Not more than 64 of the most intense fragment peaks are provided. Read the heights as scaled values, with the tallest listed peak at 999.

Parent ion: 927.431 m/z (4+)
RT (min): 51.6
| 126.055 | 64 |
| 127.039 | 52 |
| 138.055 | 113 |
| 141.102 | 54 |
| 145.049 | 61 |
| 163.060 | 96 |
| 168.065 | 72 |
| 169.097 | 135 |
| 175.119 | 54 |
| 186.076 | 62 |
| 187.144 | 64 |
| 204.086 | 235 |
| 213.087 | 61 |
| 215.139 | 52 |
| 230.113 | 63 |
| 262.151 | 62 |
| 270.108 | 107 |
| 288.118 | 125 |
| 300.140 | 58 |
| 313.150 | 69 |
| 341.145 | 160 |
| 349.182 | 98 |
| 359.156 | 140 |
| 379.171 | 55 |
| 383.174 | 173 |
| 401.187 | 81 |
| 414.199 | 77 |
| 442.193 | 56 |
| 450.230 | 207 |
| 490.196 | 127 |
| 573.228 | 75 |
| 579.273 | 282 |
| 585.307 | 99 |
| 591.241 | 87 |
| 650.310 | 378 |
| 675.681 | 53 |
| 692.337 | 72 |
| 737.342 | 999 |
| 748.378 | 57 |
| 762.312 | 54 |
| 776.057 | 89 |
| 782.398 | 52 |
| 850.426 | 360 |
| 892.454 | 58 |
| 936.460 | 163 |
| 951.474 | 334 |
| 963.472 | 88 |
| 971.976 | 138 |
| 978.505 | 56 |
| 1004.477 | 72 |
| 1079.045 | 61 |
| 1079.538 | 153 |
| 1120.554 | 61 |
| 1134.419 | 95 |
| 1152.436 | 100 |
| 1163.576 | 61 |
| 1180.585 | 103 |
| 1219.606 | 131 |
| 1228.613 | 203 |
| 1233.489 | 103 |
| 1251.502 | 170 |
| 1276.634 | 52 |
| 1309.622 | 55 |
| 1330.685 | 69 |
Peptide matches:
#1 ADTAMTTDDTEVPAMTLAPGH(+15.99)AALETQTLSAETSSR: tentative
#2 ADTAMTTDDTEVPAMTLAP(+15.99)GHAALETQTLSAETSSR: speculative
#3 ADTAMTTDDTEVPAM(+15.99)TLAPGHAALETQTLSAETSSR: speculative
Observed mass: 3705.695 Da
Ions assigned, taking the likeliest candidate:
  141.10 internal PA-CO
  169.10 internal PA
  175.12 y1
  187.14 internal TL-CO
  215.14 internal TL
  230.11 internal TQ
  262.15 y2
  270.11 b3-H2O
  288.12 b3
  300.14 internal PAM
  341.15 b4-H2O
  349.18 y3
  359.16 b4
  379.17 internal APGH(+15.99)
  401.19 internal PAMT
  450.23 y4
  490.20 b5
  573.23 b6-H2O
  579.27 y5
  585.31 internal PAMTLA
  591.24 b6
  650.31 y6
  737.34 y7
  850.43 y8
  936.46 y18(2+)
  951.47 y9
  963.47 y19-NH3(2+)
  971.98 y19(2+)
  1079.05 y21(2+)
  1079.54 y10
  1134.42 b11-H2O
  1152.44 b11
  1180.59 y11
  1219.61 y24-H2O(2+)
  1228.61 y24(2+)
  1233.49 b12-H2O
  1251.50 b12
  1309.62 y12

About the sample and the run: Sample organism: Homo sapiens. The digesting enzyme was trypsin. Fragmentation mode: HCD.